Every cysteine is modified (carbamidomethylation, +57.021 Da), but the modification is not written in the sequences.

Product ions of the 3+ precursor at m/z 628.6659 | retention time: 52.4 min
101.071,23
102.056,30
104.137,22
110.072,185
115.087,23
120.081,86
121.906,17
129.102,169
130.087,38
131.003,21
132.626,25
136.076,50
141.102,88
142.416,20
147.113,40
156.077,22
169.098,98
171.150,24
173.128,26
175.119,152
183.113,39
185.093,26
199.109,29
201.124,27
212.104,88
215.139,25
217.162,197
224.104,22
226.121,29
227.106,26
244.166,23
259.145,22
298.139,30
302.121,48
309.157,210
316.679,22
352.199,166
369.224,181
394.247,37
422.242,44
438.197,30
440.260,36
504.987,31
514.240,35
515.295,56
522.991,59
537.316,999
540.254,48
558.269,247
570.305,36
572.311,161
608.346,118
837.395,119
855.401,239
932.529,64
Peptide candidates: {"ATFHTPEAPPNLAPAPPR": 0.90}
PTMs: none | Formula: C86H130N24O24 | Calculated mass: 1882.9690 Da | Matched intensity: 70% | Backbone bonds with an ion: 8 of 17 | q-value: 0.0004 | Residues whose order the peaks leave open: A1-T5, P6-A8, P10-L12
Assigned peaks:
ion	m/z
y5	537.316
b5	558.269
b8	855.401
int(PPN)	309.157
imm H	110.072
y3	369.224
y3-NH3	352.199
y1	175.119
b8-H2O	837.395
y6	608.346
int(AP)	169.098
int(AP-CO)	141.102
int(PN)	212.104
imm F	120.081
y9	932.529
y10²⁺	515.295
b5-H2O	540.254
int(PPNL)	422.242
y4	440.260
int(PEA)	298.139
imm E	102.056
int(TP)	199.109

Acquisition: organism=Mus musculus. The sample: extract: total cell lysate, 1D gel bands. For digestion, trypsin was used. For these measurements the instrument was Q Exactive.